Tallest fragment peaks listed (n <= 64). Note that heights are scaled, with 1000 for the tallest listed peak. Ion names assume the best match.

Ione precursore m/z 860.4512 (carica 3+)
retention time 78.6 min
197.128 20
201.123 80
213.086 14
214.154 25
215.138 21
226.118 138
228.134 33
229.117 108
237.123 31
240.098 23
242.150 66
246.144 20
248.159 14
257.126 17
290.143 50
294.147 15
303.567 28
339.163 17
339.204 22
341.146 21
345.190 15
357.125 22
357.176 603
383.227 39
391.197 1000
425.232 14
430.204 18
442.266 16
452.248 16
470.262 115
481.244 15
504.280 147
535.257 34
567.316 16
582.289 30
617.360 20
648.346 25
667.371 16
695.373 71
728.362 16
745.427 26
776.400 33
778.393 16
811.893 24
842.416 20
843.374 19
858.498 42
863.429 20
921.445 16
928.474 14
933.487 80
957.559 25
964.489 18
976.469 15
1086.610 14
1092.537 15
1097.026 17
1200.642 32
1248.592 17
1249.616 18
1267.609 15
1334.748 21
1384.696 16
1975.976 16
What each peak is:
m/z 248.159: y2 +TK
m/z 617.360: y6
m/z 745.427: y7 +Q
m/z 858.498: y8 +I
m/z 957.559: y9 +V
m/z 1086.610: y10 +E
m/z 1200.642: y11 +N
m/z 535.257: b4
m/z 648.346: b5 +I
m/z 776.400: b6 +Q
m/z 863.429: b7 +S
m/z 964.489: b8 +T
m/z 1092.537: b9 +Q
m/z 811.893: b14²⁺
m/z 1248.592: b11-H2O
Best match: (+27.99)-QHLQIQSTQSSLNEVIQNLAATK (low, 40%); alternatively none of these (low, 60%)
Observed mass: 2578.332 Da

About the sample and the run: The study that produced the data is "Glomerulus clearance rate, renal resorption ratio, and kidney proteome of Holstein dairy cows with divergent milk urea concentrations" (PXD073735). This sample is of Bos taurus origin. The proteins underwent trypsin digestion. The instrument in this experiment was Q Exactive HF.